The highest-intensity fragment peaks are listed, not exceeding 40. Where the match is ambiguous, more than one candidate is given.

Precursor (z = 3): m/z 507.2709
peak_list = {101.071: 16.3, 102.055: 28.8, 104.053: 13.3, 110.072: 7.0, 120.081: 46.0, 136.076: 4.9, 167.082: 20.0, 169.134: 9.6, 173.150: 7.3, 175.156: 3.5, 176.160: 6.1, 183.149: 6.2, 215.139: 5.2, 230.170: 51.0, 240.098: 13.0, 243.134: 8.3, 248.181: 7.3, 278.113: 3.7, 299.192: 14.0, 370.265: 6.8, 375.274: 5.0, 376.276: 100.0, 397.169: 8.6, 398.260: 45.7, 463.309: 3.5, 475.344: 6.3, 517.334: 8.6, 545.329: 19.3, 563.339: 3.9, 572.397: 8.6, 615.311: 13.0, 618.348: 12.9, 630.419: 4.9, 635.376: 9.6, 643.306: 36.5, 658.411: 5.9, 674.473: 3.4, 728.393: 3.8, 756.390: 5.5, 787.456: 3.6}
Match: [+229.1629]-S[+79.9663]VFLEQMK[+229.1629]
Reliability: almost certain
Also possible: none
Modifications: a TMT 6/10/11-plex tag on the N-terminus, phosphorylation on S1 and a TMT 6/10/11-plex tag on K8; Formula: C60[13C]8H113N12[15N]2O20PS; Precursor mass error: -0.9 ppm; Matched intensity: 74%; Measured neutral mass: 1518.791 Da
Fragment annotation: imm Q 101.071, imm E 102.055, imm M 104.053, imm F 120.081, internal-LE-CO 215.139, intact tag 230.170, internal-LE 243.134, y1 376.276, b1 397.169, b2-H3PO4 398.260, b3-H3PO4 545.329, a3 615.311, y3-NH3 618.348, y3 635.376, b3 643.306, b4-H3PO4 658.411, a4 728.393, b4 756.390, b5-H3PO4 787.456

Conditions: Species of origin: Homo sapiens. Experimental condition: strain: MCF-7; material: cells; mixed conditions: estrogen; estrogen plus rapamycin. The measurements were made on Q Exactive.